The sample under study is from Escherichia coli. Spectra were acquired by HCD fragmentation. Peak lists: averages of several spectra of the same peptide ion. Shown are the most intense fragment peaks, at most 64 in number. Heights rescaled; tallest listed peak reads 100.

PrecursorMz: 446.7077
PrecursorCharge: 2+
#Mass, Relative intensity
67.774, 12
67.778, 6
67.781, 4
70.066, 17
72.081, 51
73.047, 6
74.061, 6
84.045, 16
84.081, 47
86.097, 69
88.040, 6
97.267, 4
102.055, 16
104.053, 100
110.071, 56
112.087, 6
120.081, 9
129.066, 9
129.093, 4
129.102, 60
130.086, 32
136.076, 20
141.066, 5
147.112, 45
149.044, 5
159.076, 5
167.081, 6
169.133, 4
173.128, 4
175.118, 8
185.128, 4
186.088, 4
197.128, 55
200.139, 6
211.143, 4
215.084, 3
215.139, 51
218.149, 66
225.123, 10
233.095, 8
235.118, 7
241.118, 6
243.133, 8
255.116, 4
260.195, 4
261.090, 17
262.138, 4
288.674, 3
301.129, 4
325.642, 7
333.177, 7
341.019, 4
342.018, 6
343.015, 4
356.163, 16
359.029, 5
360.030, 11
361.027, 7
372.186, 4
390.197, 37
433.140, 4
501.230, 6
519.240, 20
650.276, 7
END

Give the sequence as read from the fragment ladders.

Precursor neutral mass is 891.401 Da (m/z 446.7077, charge state 2+).

Beginning at water plus a proton (19.018), read the y ions from the C-terminus:
y1 147.112: +128.094 = K
y2 218.149: +71.037 = A
y3 333.177: +115.028 = a gap consistent with D
y4 390.197: +57.020 = G
y5 519.240: +129.043 = E
y6 650.276: +131.036 = M
From the last y ion to the whole peptide (MH+): 242.13 = a gap, perhaps E + L/I, or K + N

Reading, N- to C-terminus: (242.13 Da)MEG(115.028 Da)AK (unresolved stretches are given as masses).

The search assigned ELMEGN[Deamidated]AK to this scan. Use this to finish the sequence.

EL weighs 242.127, for the gap of 242.13.
N[Deamidated] weighs 115.027, for the gap of 115.028.
Whole peptide: calculated 891.401 Da, measured 891.401.

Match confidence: 99%
Peak labels:
mz,ion
84.045,imm. E-H2O
84.081,imm. K-NH3
86.097,imm. L/I
102.055,a1
104.053,imm. M
129.102,y1-H2O
130.086,y1-NH3
147.112,y1
200.139,y2-H2O
215.139,a2
218.149,y2
225.123,b2-H2O
233.095,int(ME-CO)
243.133,b2
261.090,int(ME)
325.642,y6^2
333.177,y3
356.163,b3-H2O
372.186,y4-H2O
390.197,y4
433.140,int(MEGN[Deamidated])
501.230,y5-H2O
519.240,y5
650.276,y6